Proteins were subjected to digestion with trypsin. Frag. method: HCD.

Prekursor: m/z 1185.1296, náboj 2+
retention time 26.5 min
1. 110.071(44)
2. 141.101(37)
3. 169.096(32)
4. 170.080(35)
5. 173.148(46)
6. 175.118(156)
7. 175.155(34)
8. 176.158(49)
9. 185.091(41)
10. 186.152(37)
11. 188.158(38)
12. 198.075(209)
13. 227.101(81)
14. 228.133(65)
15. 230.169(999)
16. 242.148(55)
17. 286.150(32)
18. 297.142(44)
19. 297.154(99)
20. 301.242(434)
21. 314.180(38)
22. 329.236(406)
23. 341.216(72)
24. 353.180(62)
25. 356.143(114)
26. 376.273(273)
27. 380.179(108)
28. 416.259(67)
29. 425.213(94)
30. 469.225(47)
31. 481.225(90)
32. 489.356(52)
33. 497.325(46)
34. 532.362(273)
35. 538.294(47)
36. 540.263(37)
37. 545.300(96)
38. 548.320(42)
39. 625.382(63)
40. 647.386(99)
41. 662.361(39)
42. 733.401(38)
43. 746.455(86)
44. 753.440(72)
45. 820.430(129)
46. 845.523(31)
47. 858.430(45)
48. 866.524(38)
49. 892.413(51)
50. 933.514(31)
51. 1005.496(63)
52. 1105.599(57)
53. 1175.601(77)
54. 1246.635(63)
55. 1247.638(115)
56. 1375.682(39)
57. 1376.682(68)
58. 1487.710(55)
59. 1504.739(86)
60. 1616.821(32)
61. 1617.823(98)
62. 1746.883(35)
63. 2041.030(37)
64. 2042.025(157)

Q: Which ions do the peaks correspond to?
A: 175.12 [y1 +R], 416.26 [y3 +LQ], 545.30 [y4 +E], 892.41 [y7 +SME], 1005.50 [y8 +L], 1175.60 [y10 +GI], 1246.64 [y11 +A], 1375.68 [y12 +E], 1616.82 [y14 +LQ], 2041.03 [y18], 329.24 [b1 +[TMT6plex]-V], 497.33 [b3 +PA], 625.38 [b4 +Q], 753.44 [b5 +Q], 866.52 [b6 +L], 286.15 [y2-NH3], 301.24 [a1], 242.15 [int(AGI)], 297.15 [int(PAQ)], 425.21 [int(PAQQ)], 538.29 [int(PAQQL)], 230.17 [intact tag]

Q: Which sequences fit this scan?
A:
#1 [TMT6plex]-VPAQQLQEAGILSMEELQR, probability 99%